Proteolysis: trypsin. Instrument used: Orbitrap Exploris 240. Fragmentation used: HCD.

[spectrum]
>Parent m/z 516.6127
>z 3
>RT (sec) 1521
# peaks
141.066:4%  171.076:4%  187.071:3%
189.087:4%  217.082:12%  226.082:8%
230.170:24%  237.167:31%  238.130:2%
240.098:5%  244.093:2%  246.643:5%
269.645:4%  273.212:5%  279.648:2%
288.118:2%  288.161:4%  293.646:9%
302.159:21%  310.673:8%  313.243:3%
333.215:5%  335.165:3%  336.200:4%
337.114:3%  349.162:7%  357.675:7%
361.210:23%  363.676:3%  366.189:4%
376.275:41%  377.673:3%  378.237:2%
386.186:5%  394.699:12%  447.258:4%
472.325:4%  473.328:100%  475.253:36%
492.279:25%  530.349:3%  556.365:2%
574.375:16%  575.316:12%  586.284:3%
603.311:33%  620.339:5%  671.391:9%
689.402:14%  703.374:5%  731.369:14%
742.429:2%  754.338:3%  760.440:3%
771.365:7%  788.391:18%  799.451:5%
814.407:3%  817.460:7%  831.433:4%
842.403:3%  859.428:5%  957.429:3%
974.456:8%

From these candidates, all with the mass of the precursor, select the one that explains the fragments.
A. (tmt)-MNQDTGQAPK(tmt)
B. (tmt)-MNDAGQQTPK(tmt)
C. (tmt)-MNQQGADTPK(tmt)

(tmt)-MNQQGADTPK(tmt), labeled C.

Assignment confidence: 99%
Identified fragments: internal AD at 187.071 | internal DT-CO at 189.087 | internal DT at 217.082 | intact tag at 230.170 | y2^2 at 237.167 | internal GAD at 244.093 | internal ADT at 288.118 | a1 at 333.215 | y4-H2O^2 at 336.200 | b1 at 361.210 | y1 at 376.275 | a2 at 447.258 | y2 at 473.328 | b2 at 475.253 | y3-H2O at 556.365 | y3 at 574.375 | a3 at 575.316 | b3-NH3 at 586.284 | b3 at 603.311 | y4-H2O at 671.391 | y4 at 689.402 | a4 at 703.374 | b4 at 731.369 | y5-H2O at 742.429 | y5 at 760.440 | b5-NH3 at 771.365 | b5 at 788.391 | y6-H2O at 799.451 | y6 at 817.460 | a6 at 831.433 | b6-NH3 at 842.403 | b6 at 859.428 | b7-NH3 at 957.429 | b7 at 974.456